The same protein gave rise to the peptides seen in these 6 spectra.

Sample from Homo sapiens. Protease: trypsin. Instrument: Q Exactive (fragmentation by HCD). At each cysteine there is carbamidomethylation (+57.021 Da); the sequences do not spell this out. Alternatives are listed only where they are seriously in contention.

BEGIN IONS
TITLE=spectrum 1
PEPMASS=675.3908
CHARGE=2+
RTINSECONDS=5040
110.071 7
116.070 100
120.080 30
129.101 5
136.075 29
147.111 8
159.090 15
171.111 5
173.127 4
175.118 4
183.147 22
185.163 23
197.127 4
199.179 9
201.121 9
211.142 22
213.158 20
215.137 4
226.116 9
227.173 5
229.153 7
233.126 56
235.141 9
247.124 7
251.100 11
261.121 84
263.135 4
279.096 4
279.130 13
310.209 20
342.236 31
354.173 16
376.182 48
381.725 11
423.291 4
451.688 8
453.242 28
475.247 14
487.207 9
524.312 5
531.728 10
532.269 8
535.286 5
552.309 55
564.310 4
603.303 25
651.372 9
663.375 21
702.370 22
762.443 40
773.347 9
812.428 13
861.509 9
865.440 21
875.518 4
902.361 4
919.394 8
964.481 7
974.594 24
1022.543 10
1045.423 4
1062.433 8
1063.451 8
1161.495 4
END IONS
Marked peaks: 116.070 (y1 +P); 279.130 (y2 +Y); 376.182 (y3 +P); 475.247 (y4 +V); 702.370 (y6 +QV); 213.158 (b2 +VL); 310.209 (b3 +P); 423.291 (b4 +I); 875.518 (b8); 974.594 (b9 +V); 261.121 (y2-H2O); 185.163 (a2); 354.173 (int. PQQ); 453.242 (int. PQQV); 552.309 (int. PQQVV); 564.310 (int. PIPQQ); 663.375 (int. PIPQQV); 136.075 (imm Y)
Peptide candidates:
- VLPIPQQVVPYP - near certain

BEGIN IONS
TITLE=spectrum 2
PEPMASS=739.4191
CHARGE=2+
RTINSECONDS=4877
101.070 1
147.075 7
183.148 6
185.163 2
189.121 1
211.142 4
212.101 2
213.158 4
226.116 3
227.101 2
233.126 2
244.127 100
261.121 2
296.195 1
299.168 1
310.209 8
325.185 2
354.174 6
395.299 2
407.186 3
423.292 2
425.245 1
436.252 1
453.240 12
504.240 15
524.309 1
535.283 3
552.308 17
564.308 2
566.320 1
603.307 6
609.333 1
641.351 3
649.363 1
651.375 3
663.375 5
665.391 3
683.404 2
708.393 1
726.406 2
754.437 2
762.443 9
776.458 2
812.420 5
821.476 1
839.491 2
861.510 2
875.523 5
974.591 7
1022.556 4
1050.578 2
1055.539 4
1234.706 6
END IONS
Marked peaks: 147.075 (y1 +Q); 244.127 (y2 +P); 407.186 (y3 +Y); 504.240 (y4 +P); 603.307 (y5 +V); 1055.539 (y9); 213.158 (b2 +VL); 310.209 (b3 +P); 423.292 (b4 +I); 776.458 (b7 +PQQ); 875.523 (b8 +V); 974.591 (b9 +V); 1234.706 (b11 +PY); 226.116 (y2-H2O); 227.101 (y2-NH3); 185.163 (a2); 395.299 (a4); 183.148 (int. LP-CO); 211.142 (int. LP); 233.126 (int. PY-CO); 261.121 (int. PY); 296.195 (int. VVP); 354.174 (int. PQQ); 436.252 (int. PIPQ); 453.240 (int. PQQV); 552.308 (int. PQQVV); 564.308 (int. PIPQQ); 649.363 (int. PQQVVP); 663.375 (int. PIPQQV); 101.070 (imm Q)
Peptide candidates:
- VLPIPQQVVPYPQ - near certain

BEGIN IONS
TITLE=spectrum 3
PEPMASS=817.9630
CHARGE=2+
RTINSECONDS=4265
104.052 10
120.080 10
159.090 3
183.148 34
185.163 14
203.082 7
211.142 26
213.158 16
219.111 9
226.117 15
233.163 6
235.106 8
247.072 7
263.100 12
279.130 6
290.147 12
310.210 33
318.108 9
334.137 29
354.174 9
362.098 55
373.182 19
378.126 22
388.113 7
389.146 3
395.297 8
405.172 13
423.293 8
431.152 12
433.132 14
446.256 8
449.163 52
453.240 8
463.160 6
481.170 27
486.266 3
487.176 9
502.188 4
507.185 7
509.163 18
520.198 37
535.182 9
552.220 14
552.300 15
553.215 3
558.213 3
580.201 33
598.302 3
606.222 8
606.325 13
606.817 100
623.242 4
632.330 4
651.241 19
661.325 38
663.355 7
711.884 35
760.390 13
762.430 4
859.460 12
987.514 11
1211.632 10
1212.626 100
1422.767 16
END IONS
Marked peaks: 661.325 (y5); 760.390 (y6 +V); 859.460 (y7 +V); 987.514 (y8 +Q); 1212.626 (y10 +PQ); 606.817 (y10++); 663.355 (y11++ +I); 1422.767 (y12 +P); 711.884 (y12++); 213.158 (b2 +VL); 310.210 (b3 +P); 423.293 (b4 +I); 598.302 (y10-NH3++); 185.163 (a2); 395.297 (a4); 354.174 (int. PQQ); 453.240 (int. PQQV)
Peptide candidates:
- VLPIPQQVVPYPQ(deam)R - very likely

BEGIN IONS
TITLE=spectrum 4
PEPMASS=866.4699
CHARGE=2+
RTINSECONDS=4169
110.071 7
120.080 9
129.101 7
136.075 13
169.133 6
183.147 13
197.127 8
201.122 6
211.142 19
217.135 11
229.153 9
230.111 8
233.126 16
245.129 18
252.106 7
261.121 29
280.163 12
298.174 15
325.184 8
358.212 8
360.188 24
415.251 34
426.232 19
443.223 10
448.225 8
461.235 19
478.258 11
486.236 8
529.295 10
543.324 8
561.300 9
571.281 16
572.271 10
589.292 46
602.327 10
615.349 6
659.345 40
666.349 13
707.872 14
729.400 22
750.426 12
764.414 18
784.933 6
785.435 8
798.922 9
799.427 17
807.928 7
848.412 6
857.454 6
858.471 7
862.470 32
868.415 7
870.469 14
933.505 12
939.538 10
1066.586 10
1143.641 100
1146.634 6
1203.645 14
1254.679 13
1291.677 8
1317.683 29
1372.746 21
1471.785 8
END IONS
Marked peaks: 415.251 (y4); 529.295 (y5 +N); 666.349 (y6 +H); 862.470 (y8 +PV); 933.505 (y9 +A); 1143.641 (y11 +PL); 1372.746 (y13 +TQ); 784.933 (y15++ +PV); 261.121 (b2 +YP); 360.188 (b3 +V); 461.235 (b4 +T); 589.292 (b5 +Q); 799.427 (b7 +PL); 870.469 (b8 +A); 1066.586 (b10 +PV); 1203.645 (b11 +H); 602.327 (b11++); 1317.683 (b12 +N); 659.345 (b12++); 707.872 (b13++ +P); 764.414 (b14++ +I); 807.928 (b15++ +S); 1254.679 (y12-NH3); 443.223 (b4-H2O); 571.281 (b5-H2O); 572.271 (b5-NH3); 798.922 (b15-H2O++); 233.126 (a2); 561.300 (a5); 857.454 (parent-H2O++); 169.133 (int. PV-CO); 183.147 (int. PL-CO); 197.127 (int. PV); 201.122 (int. VT); 211.142 (int. PL); 230.111 (int. TQ); 252.106 (int. HN); 280.163 (int. PVT-H2O); 298.174 (int. PVT); 325.184 (int. NPI); 426.232 (int. PVTQ); 448.225 (int. PVHN); 110.071 (imm H); 136.075 (imm Y); 785.435 (y15++ M+1)
Peptide candidates:
- YPVTQPLAPVHNPISV - near certain

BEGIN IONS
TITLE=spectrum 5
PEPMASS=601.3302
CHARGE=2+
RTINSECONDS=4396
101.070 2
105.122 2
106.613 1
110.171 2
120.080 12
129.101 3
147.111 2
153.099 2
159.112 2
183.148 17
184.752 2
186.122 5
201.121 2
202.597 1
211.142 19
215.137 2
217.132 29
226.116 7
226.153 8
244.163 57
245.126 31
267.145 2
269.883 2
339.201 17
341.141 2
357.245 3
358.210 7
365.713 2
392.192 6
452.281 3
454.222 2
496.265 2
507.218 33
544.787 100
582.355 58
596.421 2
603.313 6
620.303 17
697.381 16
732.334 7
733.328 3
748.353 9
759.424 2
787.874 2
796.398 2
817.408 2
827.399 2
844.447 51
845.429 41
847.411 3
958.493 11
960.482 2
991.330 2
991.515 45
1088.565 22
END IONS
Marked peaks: 147.111 (y1 +K); 244.163 (y2 +P); 357.245 (y3 +I); 582.355 (y5 +PQ); 697.381 (y6 +D); 844.447 (y7 +F); 991.515 (y8 +F); 496.265 (y8++); 1088.565 (y9 +P); 544.787 (y9++); 211.142 (b2 +IP); 358.210 (b3 +F); 620.303 (b5 +FD); 958.493 (b8 +PQI); 129.101 (y1-H2O); 226.153 (y2-H2O); 827.399 (b7-H2O); 183.148 (a2); 217.132 (int. PF-CO); 226.116 (int. PQ); 245.126 (int. PF); 339.201 (int. PQI); 341.141 (int. DPQ); 392.192 (int. PFF); 454.222 (int. DPQI); 507.218 (int. PFFD); 101.070 (imm Q); 120.080 (imm F)
Peptide candidates:
- IPFFDPQIPK - near certain

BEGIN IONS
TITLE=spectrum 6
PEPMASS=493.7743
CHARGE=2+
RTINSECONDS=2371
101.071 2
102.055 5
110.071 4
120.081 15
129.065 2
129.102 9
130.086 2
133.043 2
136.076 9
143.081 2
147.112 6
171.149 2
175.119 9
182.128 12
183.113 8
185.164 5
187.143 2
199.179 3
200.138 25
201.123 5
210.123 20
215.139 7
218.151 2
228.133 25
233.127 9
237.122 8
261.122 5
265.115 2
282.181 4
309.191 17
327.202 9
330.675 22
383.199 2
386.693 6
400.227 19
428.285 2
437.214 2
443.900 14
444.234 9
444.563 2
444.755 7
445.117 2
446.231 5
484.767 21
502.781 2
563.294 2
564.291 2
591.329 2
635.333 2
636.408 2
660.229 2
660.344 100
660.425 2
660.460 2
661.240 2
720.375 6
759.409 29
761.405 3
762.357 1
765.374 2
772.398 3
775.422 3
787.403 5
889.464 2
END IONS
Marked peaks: 175.119 (y1 +R); 400.227 (y3 +PQ); 563.294 (y4 +Y); 660.344 (y5 +P); 330.675 (y5++); 759.409 (y6 +V); 228.133 (b2 +QV); 327.202 (b3 +V); 383.199 (y3-NH3); 210.123 (b2-H2O); 309.191 (b3-H2O); 101.071 (a1); 200.138 (a2); 484.767 (parent-H2O++); 233.127 (int. PY-CO); 261.122 (int. PY); 136.076 (imm Y)
Peptide candidates:
- QVVPYPQR - near certain

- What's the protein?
  Beta-casein (CSN2, P05814).

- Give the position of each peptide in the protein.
  IPFFDPQIPK (123-132), VLPIPQQVVPYP (176-187), VLPIPQQVVPYPQ (176-188), VLPIPQQVVPYPQR (176-189), QVVPYPQR (182-189), YPVTQPLAPVHNPISV (211-226).

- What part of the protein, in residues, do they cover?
  40 of its 226 residues (18%).